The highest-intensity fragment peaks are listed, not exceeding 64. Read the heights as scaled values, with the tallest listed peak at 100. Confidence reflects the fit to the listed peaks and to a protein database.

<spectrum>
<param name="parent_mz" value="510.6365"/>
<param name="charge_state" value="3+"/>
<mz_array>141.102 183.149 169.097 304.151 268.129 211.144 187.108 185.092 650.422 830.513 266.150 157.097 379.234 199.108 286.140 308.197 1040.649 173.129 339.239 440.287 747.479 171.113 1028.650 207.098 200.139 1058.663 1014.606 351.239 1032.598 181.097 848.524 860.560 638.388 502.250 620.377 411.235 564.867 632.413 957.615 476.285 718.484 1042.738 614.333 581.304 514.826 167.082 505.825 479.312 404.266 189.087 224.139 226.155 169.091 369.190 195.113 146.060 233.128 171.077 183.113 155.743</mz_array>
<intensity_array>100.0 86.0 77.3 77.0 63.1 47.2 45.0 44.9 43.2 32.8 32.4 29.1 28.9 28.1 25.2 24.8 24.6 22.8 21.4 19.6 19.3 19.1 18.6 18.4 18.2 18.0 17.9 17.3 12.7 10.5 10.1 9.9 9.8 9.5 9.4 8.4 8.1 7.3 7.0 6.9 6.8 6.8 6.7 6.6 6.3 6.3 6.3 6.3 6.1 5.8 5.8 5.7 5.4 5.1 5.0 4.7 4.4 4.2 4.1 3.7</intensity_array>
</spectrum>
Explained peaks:
  207.098 y2 +ST
  304.151 y3 +P
  502.250 y5 +PT
  169.097 b2 +AP
  266.150 b3 +P
  379.234 b4 +L
  476.285 b5 +P
  1028.650 b10
  514.826 b10++
  189.087 y2-H2O
  286.140 y3-H2O
  505.825 b10-H2O++
  141.102 a2
  351.239 a4
  308.197 internal-PPL
  339.239 internal-PIK
  440.287 internal-PIKT
  650.422 internal-PLPIKT
Leading candidate: APPLPIKTPIPTPST
P(correct): 99%
Close rivals: nothing close
Monoisotopic mass: 1528.8865 Da
Intensity explained: 43%
Bond coverage: 7 of 14
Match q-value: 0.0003
Precursor neutral mass: 1528.888 Da

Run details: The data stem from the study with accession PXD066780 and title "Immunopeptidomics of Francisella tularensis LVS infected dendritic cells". The study identifies MHC class II peptides from Francisella tularensis presented by mouse bone marrow-derived dendritic cells infected with the LVS strain or its dsbA deletion mutant, with lipopolysaccharide-stimulated uninfected cells as controls. It also compares the proteomes of in vitro cultured LVS and LVS dsbA mutant bacteria by label-free quantitation. MHC-II (I-Ab) complexes were immunoprecipitated with Y-3P antibody, acid-eluted and cleaned by SCX and C18 solid-phase extraction. Bacterial pellets were lysed in SDC and digested with Lys-C/trypsin. Nano-LC C18 reversed phase with positive-mode HCD DDA on a Q Exactive. Digestion enzyme: none used. Analysis was carried out on Q Exactive.